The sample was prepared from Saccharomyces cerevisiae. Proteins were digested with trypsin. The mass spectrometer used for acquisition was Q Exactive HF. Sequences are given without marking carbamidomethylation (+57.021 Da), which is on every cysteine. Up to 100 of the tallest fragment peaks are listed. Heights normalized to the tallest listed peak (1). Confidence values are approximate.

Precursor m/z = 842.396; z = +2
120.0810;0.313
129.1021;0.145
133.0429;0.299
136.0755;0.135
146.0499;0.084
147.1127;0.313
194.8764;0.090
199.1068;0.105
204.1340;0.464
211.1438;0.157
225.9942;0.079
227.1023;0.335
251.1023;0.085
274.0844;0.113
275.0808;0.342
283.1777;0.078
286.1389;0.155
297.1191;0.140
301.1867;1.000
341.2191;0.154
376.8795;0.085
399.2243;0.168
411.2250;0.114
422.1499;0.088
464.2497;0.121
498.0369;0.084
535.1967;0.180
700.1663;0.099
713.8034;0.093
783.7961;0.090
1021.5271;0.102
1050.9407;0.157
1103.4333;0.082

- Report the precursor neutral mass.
  That works out to 1682.777 Da: (m/z − 1.00728) × 2.

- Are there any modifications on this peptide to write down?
  Yes, the following: acetylation on the N-terminus.

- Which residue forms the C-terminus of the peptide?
  Lysine (K)

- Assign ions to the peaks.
  147.1127 (y1 +K) | 204.1340 (y2 +G) | 301.1867 (y3 +P) | 464.2497 (y4 +Y) | 1021.5271 (y9) | 274.0844 (b2 +[Acetyl]-AC) | 535.1967 (b4 +NF) | 129.1021 (y1-H2O) | 283.1777 (y3-H2O) | 199.1068 (internal-PE-CO) | 227.1023 (internal-PE) | 275.0808 (internal-CN) | 411.2250 (internal-PEIA) | 422.1499 (internal-CNF) | 120.0810 (imm F) | 133.0429 (imm C(cam)) | 136.0755 (imm Y)

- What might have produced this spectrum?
  [Acetyl]-ACNFQFPEIAYPGK
Confidence: near certain, 99%
Close rivals: none in contention

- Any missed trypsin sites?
  The peptide contains none.

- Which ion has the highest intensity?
  The peak at m/z 301.1867 is y3: the last 3 residues (PGK), charge 1+.

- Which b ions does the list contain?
  b2 and b4.